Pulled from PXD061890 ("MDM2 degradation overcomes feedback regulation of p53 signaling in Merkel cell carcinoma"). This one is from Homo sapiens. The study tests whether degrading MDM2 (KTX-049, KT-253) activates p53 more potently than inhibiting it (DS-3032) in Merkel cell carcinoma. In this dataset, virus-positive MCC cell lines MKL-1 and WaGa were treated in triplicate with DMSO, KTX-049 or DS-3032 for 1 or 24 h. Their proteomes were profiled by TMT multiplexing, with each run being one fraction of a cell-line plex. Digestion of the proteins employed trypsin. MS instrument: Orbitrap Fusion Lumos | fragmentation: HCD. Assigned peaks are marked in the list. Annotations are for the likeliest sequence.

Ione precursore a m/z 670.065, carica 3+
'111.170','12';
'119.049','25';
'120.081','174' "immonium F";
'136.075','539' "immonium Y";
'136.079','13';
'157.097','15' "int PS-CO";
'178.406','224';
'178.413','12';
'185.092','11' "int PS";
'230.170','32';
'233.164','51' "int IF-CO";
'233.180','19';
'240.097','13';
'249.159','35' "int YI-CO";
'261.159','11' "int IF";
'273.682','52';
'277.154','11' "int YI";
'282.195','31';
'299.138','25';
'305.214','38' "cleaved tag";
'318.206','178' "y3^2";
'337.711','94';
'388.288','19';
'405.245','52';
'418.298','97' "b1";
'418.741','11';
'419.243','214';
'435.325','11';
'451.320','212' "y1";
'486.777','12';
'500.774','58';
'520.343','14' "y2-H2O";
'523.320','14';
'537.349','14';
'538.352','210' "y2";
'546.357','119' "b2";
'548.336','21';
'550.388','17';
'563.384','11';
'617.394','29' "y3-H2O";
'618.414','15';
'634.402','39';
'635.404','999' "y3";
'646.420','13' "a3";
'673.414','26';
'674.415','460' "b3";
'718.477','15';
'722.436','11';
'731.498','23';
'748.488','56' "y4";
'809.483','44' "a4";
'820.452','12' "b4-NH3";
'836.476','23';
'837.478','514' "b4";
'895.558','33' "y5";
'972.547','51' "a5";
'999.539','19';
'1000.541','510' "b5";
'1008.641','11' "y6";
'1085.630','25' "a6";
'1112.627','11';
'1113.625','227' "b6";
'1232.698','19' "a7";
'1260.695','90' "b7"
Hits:
- [TMTpro]-LQQYYIFIPSK[TMTpro]: secure, 99%
PTMs: a TMTpro tag on the N-terminus and a TMTpro tag on K11 | Formula: C85[13C]14H152N16[15N]4O23 | Share of listed intensity explained: 80% | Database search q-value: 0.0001 | Protein match: Probable ATP-dependent RNA helicase DDX47 (DDX47, Q9H0S4) | Residues: 238-248 | Protein's organism: Homo sapiens | Measured neutral mass: 2007.173 Da | Residues the ladder does not order: none